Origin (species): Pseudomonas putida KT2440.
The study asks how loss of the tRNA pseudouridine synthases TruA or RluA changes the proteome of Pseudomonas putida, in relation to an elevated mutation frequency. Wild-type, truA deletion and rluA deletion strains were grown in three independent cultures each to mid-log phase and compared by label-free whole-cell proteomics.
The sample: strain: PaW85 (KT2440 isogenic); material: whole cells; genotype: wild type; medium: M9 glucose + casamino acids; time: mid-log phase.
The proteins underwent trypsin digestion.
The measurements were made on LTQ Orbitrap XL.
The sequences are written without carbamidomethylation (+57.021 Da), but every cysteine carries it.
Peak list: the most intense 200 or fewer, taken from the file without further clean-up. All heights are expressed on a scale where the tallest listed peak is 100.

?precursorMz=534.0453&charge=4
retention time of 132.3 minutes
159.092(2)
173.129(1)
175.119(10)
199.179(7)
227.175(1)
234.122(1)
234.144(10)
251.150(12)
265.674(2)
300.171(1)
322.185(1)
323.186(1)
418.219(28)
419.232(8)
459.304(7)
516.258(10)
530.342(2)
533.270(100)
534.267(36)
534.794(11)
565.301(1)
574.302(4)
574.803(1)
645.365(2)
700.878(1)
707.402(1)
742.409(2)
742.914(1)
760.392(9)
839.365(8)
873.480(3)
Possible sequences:
* LHTWARPDAVLLDDAGKVR, 90%
Mass error: +1.4 ppm | Protein's organism: Pseudomonas putida | Neutral mass: 2132.152 Da | Order not fixed by the main ion series: L1-H2, T3-V10, G16-V18
Labelled peaks: 175.12: y1, 459.30: y4, 530.34: y5, 265.67: y5++, 645.37: y6, 323.19: y6++, 760.39: y7, 873.48: y8, 251.15: b2, 574.30: b10++, 516.26: b9-NH3++, 565.30: b10-H2O++, 199.18: int. LL-CO, 227.18: int. LL, 159.09: Imm-W, 574.80: b10++ isotope